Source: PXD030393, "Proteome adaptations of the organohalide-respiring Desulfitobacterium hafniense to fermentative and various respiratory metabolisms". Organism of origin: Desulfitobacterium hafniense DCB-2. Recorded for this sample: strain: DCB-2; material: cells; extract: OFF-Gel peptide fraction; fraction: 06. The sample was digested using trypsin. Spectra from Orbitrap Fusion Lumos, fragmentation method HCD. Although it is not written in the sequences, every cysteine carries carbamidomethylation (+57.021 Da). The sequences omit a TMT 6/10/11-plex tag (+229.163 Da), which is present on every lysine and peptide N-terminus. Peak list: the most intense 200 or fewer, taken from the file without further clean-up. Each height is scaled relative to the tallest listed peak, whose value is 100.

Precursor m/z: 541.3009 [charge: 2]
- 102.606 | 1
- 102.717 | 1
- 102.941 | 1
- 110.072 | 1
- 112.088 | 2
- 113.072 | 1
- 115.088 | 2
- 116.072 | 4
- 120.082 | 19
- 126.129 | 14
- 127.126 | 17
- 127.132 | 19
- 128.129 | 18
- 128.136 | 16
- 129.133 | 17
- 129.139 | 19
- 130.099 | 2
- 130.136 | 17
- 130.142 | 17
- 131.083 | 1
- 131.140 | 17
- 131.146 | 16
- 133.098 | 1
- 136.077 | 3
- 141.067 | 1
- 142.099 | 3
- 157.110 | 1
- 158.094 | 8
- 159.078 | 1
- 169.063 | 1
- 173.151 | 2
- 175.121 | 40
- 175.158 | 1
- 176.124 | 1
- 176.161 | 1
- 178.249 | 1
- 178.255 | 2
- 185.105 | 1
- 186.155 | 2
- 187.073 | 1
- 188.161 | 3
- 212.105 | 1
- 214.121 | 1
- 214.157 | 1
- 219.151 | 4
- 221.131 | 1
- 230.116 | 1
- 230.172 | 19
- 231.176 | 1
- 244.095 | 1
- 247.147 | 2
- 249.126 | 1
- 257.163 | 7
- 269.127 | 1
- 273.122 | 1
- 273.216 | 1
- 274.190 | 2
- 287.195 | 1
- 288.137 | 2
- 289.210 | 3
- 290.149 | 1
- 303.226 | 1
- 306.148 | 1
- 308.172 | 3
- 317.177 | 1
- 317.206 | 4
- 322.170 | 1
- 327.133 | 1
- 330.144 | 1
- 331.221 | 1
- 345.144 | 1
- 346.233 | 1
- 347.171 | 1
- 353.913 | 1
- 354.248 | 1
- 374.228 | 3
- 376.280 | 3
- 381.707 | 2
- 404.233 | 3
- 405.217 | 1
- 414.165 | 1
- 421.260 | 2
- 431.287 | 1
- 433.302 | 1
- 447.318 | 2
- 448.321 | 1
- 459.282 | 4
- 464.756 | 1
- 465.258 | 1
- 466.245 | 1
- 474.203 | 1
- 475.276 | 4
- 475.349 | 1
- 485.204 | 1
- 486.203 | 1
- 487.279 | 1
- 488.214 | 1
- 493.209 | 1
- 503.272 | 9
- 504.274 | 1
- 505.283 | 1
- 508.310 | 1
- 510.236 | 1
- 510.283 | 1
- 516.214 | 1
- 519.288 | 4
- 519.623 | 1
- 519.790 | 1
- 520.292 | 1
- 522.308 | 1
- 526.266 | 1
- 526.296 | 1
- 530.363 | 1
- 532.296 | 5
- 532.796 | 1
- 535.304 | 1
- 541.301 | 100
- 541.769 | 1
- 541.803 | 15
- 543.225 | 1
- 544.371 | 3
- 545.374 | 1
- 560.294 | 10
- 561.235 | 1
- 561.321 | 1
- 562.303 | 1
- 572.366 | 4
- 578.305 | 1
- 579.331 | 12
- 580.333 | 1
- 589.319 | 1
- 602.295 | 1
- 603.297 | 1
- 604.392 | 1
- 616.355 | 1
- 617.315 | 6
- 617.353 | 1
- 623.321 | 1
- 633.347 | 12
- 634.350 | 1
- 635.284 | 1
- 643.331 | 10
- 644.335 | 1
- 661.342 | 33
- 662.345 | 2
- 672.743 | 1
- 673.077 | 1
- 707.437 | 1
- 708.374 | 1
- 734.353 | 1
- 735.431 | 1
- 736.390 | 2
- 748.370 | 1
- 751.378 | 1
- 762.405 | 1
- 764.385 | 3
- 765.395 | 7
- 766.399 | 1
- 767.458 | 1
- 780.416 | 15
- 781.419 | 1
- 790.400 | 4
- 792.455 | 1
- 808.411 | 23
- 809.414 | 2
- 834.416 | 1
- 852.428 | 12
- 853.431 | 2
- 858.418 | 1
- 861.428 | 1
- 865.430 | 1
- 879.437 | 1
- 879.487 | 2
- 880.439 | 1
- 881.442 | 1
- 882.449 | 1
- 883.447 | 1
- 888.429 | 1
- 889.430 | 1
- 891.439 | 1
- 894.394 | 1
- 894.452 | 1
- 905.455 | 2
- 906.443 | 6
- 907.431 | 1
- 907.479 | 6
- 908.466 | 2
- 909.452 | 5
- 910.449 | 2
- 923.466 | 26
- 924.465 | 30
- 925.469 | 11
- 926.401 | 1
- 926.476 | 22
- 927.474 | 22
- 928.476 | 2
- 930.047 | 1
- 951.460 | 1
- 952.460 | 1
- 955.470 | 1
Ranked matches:
#1 SGEGTFVR [high, 99%]
Molecular formula: C44[13C]4H77N12[15N]O15
Explained intensity: 69%
Bonds covered: 7 of 7
Protein match: GntR domain protein (Dhaf_3404, B8FPJ0)
Residues: 68-75
Measured neutral mass: 1080.587 Da
Order not shown by the fragments: none
Peak assignments: immonium R-NH3 (112.088), immonium F (120.082), tag reporter (126.129), tag reporter (127.126), tag reporter (127.132), tag reporter (128.129), tag reporter (128.136), tag reporter (129.133), tag reporter (129.139), tag reporter (130.136), tag reporter (130.142), int(GT-CO) (131.083), tag reporter (131.140), tag reporter (131.146), int(GT-H2O) (141.067), y1-H2O (157.110), y1-NH3 (158.094), int(GT) (159.078), int(GE-H2O) (169.063), y1 (175.121), y1 13C (176.124), int(GE) (187.073), int(FV-CO) (219.151), int(TF-CO) (221.131), tag ion (230.172), tag ion 13C (231.176), int(GEG) (244.095), int(FV) (247.147), int(TF) (249.126), y2-NH3 (257.163), y2 (274.190), int(GTF-H2O) (288.137), a1 (289.210), int(GTF) (306.148), b1 (317.206), int(GEGT) (345.144), a2 (346.233), b2 (374.228), y3-NH3 (404.233), int(GTFV) (405.217), y3 (421.260), a3 (475.276), b3 (503.272), b3 13C (504.274), y4-NH3 (505.283), y4 (522.308), parent-H2O^2+ (532.296), parent-H2O^2+ 13C (532.796), parent^2+ (541.301), parent^2+ 13C (541.803), b4 (560.294), y5-H2O (561.321), y5-NH3 (562.303), y5 (579.331), y5 13C (580.333), a5 (633.347), a5 13C (634.350), b5-H2O (643.331), b5-H2O 13C (644.335), b5 (661.342), b5 13C (662.345), y6 (708.374), y7-NH3 (748.370), y7 (765.395), y7 13C (766.399), a6 (780.416), a6 13C (781.419), b6-H2O (790.400), b6 (808.411), b6 13C (809.414), a7 (879.487), b7 (907.479)